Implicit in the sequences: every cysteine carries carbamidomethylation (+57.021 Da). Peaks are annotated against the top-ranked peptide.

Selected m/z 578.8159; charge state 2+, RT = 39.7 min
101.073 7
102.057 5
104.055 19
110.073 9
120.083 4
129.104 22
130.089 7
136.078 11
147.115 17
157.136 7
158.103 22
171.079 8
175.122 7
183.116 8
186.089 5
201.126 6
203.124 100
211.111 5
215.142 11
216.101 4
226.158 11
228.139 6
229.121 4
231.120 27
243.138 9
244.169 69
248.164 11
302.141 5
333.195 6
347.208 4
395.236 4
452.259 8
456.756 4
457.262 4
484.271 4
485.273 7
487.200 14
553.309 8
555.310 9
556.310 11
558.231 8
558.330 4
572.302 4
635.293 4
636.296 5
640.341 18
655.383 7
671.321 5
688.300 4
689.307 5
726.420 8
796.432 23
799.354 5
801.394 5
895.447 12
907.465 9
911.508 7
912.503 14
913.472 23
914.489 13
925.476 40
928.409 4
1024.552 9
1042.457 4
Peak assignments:
  147.115 y1+
  244.169 y2+
  801.394 y7+
  914.489 y8+
  243.138 b2+
  129.104 y1-H2O+
  130.089 y1-NH3+
  226.158 y2-H2O+
  895.447 b8-H2O+
  102.057 a1+
  215.142 a2+
  487.200 int HSFD
  110.073 H immonium
  120.083 F immonium
Proposed sequence: ELLAHSFDPK (high, 90%)
Monoisotopic mass: 1155.5924 Da; Precursor error: +21.4 ppm; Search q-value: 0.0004; Source protein: GTP pyrophosphokinase (rsh, A0A1D2KV69); Position in protein: 500-509; Neutral mass: 1155.617 Da; Residues the ladder does not order: E1-L2, A4-D8

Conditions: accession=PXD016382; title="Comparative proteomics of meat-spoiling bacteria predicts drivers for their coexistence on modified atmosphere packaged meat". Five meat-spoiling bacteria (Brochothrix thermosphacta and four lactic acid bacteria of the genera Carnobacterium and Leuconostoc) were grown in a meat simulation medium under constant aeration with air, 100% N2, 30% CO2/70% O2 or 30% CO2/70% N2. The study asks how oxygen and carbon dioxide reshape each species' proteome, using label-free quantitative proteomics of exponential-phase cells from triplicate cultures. Sample details: material: bacterial cells; medium: meat simulation medium; time: exponential growth phase. Proteolysis was carried out with trypsin. Precursors were fragmented using HCD; instrument: Q Exactive HF-X.